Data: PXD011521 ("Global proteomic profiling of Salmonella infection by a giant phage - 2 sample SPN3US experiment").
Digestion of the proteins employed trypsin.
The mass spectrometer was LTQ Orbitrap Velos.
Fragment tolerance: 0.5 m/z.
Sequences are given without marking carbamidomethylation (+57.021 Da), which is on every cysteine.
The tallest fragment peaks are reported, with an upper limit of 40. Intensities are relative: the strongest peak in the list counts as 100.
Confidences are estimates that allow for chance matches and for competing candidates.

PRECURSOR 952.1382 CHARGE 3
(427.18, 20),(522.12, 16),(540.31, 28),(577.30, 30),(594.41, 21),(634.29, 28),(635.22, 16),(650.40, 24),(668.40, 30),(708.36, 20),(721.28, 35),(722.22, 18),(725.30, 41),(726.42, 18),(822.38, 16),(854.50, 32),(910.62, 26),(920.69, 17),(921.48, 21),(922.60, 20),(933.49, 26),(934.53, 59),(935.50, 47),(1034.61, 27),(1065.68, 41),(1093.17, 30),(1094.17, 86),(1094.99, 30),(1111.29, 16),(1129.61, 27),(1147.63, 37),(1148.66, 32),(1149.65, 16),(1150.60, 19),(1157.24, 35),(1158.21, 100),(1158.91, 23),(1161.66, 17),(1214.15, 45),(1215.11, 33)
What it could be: no reliable match
Observed mass: 2853.393 Da